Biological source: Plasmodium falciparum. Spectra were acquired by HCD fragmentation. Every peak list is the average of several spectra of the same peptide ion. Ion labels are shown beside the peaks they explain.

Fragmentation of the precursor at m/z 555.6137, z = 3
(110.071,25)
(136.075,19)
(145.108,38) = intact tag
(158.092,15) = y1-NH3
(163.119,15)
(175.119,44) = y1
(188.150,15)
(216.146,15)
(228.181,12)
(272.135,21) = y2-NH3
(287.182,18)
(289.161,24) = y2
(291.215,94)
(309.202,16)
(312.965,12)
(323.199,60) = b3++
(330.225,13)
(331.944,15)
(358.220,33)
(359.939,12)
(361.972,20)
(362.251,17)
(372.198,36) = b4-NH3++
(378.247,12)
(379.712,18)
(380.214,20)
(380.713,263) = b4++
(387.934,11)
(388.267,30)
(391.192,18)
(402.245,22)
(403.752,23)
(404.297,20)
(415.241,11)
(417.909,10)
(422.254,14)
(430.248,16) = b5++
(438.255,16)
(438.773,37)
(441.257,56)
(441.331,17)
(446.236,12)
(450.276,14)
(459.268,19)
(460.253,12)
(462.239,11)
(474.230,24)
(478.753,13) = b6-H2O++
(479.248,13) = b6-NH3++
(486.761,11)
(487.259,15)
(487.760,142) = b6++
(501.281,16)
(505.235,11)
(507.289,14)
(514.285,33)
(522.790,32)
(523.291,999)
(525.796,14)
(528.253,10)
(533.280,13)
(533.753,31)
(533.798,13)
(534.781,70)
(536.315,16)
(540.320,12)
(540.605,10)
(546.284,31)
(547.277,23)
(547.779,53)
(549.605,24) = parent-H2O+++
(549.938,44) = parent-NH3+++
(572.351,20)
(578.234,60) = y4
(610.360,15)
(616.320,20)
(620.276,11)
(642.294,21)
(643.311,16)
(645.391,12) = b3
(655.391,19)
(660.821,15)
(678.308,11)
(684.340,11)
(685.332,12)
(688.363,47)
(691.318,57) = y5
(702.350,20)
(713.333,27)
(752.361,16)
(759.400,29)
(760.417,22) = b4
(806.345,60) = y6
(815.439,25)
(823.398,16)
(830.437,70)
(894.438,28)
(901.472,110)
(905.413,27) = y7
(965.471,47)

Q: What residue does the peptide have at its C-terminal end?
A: Arginine, symbol R.

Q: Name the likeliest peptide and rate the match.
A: (itraq4)-K(itraq4)NNDVDIC(cam)ENR
Posterior probability: 99%
Not ruled out: none

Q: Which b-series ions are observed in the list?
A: b3, b4, b5 and b6.